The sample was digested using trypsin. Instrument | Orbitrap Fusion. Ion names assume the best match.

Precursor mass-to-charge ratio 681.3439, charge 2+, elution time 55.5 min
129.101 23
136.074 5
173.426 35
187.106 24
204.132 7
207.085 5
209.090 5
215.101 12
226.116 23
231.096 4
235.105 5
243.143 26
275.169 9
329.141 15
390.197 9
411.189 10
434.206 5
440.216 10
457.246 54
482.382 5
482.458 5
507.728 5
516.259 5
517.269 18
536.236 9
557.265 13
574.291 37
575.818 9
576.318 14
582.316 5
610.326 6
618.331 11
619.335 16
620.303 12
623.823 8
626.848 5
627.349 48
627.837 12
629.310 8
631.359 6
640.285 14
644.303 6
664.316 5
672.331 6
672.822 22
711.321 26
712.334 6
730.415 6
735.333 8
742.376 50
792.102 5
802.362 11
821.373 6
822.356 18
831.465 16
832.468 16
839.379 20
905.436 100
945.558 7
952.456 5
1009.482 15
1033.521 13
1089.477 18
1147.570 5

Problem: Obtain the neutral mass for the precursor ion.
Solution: Mass (neutral) 1360.673 Da, computed as (m/z − 1.00728) × 2.

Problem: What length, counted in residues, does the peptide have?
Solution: It contains 12 residues.

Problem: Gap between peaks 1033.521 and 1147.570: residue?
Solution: Observed 114.049, residue mass 114.043, matched to asparagine (N).

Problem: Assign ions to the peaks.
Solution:
- 457.246: y4
- 627.349: y6
- 742.376: y7
- 1033.521: y9
- 517.269: y9++
- 1147.570: y10
- 574.291: y10++
- 623.823: y11++
- 215.101: b2
- 329.141: b3
- 620.303: b5
- 735.333: b6
- 905.436: b8
- 610.326: y6-NH3
- 440.216: b4-NH3
- 557.265: b10-NH3++
- 187.106: a2
- 672.331: p-H2O++
- 672.822: p-NH3++
- 226.116: int(PQ)
- 243.143: int(NK)
- 136.074: Y immonium

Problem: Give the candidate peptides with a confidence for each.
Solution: DVNKYDGLPQGR 99%

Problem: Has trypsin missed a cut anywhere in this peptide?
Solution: 1, C-terminal to K4.

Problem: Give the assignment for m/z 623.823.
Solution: mz=623.823; ion=y11++; description=the last 11 residues (VNKYDGLPQGR), charge 2+

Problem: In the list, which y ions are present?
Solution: y4, y6, y7, y9, y10 and y11.